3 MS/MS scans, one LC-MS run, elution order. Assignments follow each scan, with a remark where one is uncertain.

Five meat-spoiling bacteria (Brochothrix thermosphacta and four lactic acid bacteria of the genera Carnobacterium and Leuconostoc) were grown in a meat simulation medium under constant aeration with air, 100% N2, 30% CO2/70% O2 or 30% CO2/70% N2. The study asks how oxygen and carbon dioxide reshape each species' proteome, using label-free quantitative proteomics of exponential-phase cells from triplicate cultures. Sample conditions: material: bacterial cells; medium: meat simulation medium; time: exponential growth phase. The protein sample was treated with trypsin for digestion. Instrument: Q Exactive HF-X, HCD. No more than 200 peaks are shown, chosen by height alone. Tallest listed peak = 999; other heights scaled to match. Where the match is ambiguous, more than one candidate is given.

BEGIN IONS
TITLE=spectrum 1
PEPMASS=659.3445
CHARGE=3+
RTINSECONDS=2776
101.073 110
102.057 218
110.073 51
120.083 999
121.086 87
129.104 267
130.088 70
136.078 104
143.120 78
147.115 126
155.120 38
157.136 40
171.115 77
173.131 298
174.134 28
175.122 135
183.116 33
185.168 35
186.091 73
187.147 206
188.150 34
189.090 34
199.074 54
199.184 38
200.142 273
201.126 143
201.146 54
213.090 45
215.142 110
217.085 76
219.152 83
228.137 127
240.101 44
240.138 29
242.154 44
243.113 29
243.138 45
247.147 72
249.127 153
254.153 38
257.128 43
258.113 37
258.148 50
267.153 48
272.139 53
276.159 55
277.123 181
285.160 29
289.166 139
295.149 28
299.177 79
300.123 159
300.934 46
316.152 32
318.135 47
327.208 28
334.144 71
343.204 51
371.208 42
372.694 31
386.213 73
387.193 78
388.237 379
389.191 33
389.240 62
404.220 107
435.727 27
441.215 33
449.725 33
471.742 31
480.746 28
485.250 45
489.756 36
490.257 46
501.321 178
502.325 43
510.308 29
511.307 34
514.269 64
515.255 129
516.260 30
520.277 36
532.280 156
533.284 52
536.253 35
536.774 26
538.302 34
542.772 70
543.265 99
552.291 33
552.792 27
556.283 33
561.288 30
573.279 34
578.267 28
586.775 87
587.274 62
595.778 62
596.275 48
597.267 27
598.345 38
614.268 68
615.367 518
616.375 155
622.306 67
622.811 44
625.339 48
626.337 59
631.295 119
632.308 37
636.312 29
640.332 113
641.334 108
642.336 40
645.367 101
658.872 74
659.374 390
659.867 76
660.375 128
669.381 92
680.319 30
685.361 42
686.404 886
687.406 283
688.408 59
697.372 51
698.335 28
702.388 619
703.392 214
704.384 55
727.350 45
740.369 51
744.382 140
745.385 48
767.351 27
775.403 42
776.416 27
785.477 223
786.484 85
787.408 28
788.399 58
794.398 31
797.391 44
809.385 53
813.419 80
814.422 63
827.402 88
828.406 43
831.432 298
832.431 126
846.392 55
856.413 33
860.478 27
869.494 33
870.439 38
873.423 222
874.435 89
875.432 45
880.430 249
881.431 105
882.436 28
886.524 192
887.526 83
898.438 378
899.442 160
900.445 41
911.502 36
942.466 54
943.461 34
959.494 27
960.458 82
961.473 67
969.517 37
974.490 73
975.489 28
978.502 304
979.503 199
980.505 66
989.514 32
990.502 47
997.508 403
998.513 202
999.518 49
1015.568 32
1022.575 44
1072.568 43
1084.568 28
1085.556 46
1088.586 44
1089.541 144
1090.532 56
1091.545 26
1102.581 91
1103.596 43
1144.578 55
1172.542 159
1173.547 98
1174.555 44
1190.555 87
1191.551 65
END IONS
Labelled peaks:
mz,ion
175.122,y1+
289.166,y2+
388.237,y3+
501.321,y4+
615.367,y5+
686.404,y6+
785.477,y7+
886.524,y8+
1015.568,y9+
389.191,b3+
631.295,b5+
316.152,b5++
744.382,b6+
372.694,b6++
873.423,b7+
960.458,b8+
1190.555,b10+
595.778,b10++
794.398,b14++
272.139,y2-NH3+
371.208,y3-NH3+
598.345,y5-NH3+
669.381,y6-NH3+
869.494,y8-NH3+
186.091,b3-H2O++
243.113,b4-H2O++
614.268,b5-NH3+
727.350,b6-NH3+
536.253,b9-H2O++
1172.542,b10-H2O+
586.775,b10-H2O++
636.312,b11-H2O++
285.160,internal VAN
299.177,internal ANI
300.123,internal SET-H2O
318.135,internal SET
327.208,internal NIV
101.073,Imm-Q
102.057,Imm-E
389.240,y3+ iso1
502.325,y4+ iso1
587.274,b10-H2O++ iso1
596.275,b10++ iso1
616.375,y5+ iso1
687.406,y6+ iso1
688.408,y6+ iso2
745.385,b6+ iso1
786.484,y7+ iso1
874.435,b7+ iso1
875.432,b7+ iso2
887.526,y8+ iso1
1173.547,b10-H2O+ iso1
1174.555,b10-H2O+ iso2
1191.551,b10+ iso1
What it could be:
1. KMENQLESETVANIVNR isolated at M+1 (99%)
Looks chimeric with: SILSHSDSAVFEGIQQEK [z=3] - y1+ 147.115, b2+ 201.126, y2+ 276.159, y3+ 404.220, y4+ 532.280, b5+ 538.302, b6+ 625.339, y5+ 645.367, y6+ 702.388, b7+ 740.369, b8+ 827.402, y7+ 831.432, b9+ 898.438, y8+ 978.502, b10+ 997.508, b11+ 1144.578

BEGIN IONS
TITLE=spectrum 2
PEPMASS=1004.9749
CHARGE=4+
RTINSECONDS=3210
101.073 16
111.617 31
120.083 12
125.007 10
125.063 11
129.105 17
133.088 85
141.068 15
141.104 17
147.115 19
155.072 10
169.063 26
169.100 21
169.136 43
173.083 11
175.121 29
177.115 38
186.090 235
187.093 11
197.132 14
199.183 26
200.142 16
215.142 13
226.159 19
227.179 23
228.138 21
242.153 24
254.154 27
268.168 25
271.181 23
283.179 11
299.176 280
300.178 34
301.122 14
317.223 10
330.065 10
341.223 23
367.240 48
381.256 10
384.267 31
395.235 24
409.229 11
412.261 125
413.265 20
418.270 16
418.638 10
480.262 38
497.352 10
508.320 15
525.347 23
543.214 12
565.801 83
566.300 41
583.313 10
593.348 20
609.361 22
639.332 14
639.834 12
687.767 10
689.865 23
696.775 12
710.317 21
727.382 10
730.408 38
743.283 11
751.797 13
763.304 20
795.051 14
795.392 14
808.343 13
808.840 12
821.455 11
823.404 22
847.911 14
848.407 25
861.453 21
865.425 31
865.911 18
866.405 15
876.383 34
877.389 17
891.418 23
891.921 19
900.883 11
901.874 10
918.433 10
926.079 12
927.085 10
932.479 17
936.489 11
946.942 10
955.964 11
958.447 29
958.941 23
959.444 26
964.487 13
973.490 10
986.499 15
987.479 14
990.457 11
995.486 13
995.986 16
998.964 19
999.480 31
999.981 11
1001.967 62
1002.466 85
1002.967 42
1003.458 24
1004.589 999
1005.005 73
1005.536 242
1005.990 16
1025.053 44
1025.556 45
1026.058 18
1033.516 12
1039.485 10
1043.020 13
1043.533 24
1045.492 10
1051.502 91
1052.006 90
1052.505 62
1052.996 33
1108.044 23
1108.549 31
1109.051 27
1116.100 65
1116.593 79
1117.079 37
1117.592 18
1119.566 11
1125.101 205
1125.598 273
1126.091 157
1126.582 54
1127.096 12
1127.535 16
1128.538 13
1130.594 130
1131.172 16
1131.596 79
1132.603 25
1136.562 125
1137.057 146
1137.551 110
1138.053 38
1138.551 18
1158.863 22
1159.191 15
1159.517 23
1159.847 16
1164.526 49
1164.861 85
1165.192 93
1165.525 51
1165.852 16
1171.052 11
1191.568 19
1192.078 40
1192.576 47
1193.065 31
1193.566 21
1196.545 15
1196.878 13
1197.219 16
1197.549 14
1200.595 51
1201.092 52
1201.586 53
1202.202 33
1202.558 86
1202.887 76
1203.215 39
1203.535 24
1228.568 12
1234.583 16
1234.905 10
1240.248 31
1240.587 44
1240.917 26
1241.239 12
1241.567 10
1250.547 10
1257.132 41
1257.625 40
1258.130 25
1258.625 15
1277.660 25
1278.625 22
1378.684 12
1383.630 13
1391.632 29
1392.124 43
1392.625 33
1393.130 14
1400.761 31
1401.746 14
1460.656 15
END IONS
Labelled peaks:
mz,ion
175.121,y1+
409.229,y3+
480.262,y4+
593.348,y5+
730.408,y6+
861.453,y7+
932.479,y8+
1130.594,y10+
565.801,y10++
1277.660,y11+
639.332,y11++
689.865,y12++
847.911,y15++
891.418,y16++
998.964,y18++
1171.052,y21++
1228.568,y22++
1391.632,y25++
1131.172,y30+++
1202.558,y32+++
1240.248,y33+++
186.090,b2+
299.176,b3+
412.261,b4+
525.347,b5+
946.942,y17-NH3++
990.457,y18-NH3++
169.063,b2-NH3+
395.235,b4-NH3+
508.320,b5-NH3+
609.361,b6-NH3+
1001.967,b18-H2O++
1002.466,b18-NH3++
1045.492,b19-H2O++
1196.545,b22-H2O++
271.181,a3+
384.267,a4+
497.352,a5+
197.132,internal IT-H2O
199.183,internal LL-CO
200.142,internal NL-CO
215.142,internal IT
227.179,internal LL
228.138,internal NL
341.223,internal NLL
101.073,Imm-Q
120.083,Imm-F
187.093,b2+ iso1
300.178,b3+ iso1
413.265,b4+ iso1
566.300,y10++ iso1
639.834,y11++ iso1
848.407,y15++ iso1
891.921,y16++ iso1
1002.967,b18-NH3++ iso1
1131.596,y10+ iso1
1132.603,y10+ iso2
1202.887,y32+++ iso1
1203.215,y32+++ iso2
1240.587,y33+++ iso1
1240.917,y33+++ iso2
1392.124,y25++ iso1
1392.625,y25++ iso2
1393.130,y25++ iso3
What it could be:
1. ANLLITEEN(deam)VHPNDDVNMSQSSNDTFPTAMHIAAYR (45%)
2. ANLLITEENVHPN(deam)DDVNMSQSSNDTFPTAMHIAAYR (20%)
3. ANLLITEENVHPNDDVNMSQSSNDTFPTAMHIAAYR isolated at M+1 (15%)
4. ANLLITEENVHPNDDVN(deam)MSQSSNDTFPTAMHIAAYR (5%)

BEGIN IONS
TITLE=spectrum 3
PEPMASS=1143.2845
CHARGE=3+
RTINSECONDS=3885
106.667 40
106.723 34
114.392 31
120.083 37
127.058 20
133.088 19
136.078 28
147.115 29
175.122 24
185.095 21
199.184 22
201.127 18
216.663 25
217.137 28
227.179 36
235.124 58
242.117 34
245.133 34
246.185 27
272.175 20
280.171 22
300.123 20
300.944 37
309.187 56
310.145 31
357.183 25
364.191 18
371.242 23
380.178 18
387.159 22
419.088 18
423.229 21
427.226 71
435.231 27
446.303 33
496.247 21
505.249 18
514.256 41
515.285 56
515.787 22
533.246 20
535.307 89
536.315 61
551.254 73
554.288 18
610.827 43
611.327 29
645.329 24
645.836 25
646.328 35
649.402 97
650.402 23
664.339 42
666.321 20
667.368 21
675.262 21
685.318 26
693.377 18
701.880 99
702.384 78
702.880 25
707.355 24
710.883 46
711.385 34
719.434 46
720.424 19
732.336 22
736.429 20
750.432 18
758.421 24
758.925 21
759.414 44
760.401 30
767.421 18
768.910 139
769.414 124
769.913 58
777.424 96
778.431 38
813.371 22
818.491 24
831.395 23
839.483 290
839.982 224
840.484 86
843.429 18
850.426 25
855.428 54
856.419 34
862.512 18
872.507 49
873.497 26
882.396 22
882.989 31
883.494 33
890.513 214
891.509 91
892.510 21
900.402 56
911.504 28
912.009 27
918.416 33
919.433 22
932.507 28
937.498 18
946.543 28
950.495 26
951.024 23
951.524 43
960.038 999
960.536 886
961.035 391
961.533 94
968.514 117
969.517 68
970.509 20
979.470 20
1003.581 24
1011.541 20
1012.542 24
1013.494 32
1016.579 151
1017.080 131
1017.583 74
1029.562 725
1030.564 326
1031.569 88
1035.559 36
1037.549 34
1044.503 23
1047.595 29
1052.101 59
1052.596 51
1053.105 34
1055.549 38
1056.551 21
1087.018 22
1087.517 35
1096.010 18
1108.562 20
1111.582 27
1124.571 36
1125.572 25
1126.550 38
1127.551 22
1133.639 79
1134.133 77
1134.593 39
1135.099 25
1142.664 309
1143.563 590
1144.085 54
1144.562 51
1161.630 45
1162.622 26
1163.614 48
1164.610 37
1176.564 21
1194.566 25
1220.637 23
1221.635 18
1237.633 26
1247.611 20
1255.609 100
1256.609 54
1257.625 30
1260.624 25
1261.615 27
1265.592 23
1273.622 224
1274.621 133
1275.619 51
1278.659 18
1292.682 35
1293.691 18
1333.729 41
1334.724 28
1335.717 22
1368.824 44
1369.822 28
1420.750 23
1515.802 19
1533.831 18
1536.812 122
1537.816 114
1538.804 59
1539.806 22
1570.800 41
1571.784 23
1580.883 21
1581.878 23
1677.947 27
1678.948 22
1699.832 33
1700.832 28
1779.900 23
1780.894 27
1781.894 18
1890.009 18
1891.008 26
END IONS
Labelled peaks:
mz,ion
147.115,y1+
246.185,y2+
446.303,y4+
818.491,y7+
946.543,y8+
1047.595,y9+
1161.630,y10+
1292.682,y11+
1536.812,y13+
768.910,y13++
1779.900,y16+
227.179,b2+
750.432,b7+
1035.559,b10+
1163.614,b11+
1220.637,b12+
610.827,b12++
1333.729,b13+
667.368,b13++
1420.750,b14+
710.883,b14++
1533.831,b15+
767.421,b15++
1890.009,b19+
760.401,y13-NH3++
701.880,b14-H2O++
758.421,b15-H2O++
1124.571,b22-NH3++
199.184,a2+
357.183,internal LGGE
120.083,Imm-F
611.327,b12++ iso1
702.384,b14-H2O++ iso1
702.880,b14-H2O++ iso2
711.385,b14++ iso1
758.925,b15-H2O++ iso1
769.414,y13++ iso1
769.913,y13++ iso2
1164.610,b11+ iso1
1221.635,b12+ iso1
1293.691,y11+ iso1
1334.724,b13+ iso1
1335.717,b13+ iso2
1537.816,y13+ iso1
1780.894,y16+ iso1
1781.894,y16+ iso2
1891.008,b19+ iso1
What it could be:
1. ILTDIGHEGVQGLSLLGGEPFMNTQVC(cam)LSLVK isolated at M+2 (99%)